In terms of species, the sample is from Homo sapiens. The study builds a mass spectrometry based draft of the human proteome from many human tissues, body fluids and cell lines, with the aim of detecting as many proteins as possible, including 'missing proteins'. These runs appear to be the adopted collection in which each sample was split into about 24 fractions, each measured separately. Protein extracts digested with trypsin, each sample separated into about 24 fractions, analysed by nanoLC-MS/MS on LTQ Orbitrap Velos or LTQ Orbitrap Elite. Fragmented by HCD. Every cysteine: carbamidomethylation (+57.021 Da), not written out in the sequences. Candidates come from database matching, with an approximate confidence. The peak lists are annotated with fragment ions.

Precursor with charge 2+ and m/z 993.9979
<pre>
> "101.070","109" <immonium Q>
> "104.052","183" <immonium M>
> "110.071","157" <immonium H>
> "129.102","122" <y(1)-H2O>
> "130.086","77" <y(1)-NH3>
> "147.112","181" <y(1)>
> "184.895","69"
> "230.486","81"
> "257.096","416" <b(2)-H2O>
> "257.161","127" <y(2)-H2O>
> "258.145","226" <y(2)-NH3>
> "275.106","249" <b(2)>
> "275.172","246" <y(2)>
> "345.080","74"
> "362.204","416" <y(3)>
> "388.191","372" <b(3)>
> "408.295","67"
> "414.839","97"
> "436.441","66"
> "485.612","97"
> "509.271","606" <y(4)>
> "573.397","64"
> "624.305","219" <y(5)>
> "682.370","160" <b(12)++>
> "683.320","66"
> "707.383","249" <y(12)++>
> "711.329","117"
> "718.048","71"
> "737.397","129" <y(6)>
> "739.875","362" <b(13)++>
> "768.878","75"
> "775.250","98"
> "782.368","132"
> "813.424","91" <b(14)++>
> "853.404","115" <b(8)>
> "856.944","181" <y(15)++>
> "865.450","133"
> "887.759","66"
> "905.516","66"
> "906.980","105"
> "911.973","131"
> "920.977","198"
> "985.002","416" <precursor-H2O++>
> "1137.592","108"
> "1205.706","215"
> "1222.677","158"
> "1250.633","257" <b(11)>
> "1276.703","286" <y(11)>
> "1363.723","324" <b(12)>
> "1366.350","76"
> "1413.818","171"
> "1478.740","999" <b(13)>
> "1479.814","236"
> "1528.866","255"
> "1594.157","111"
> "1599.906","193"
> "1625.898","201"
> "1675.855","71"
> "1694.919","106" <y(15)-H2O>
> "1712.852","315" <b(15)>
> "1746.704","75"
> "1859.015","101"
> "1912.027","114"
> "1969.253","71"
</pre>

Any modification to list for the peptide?
Yes, list acetylation on the N-terminus.

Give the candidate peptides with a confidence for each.
#1 (ac)-TMLADHAARQLLDFSQK | 0.90

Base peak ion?
m/z 1478.740: b(13), the first 13 residues (TMLADHAARQLLD), charge 1+.

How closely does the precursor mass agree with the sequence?
Error in ppm: -9.1 (calculated m/z 994.0069).

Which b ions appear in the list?
b2, b3, b8, b11, b12, b13, b14 and b15.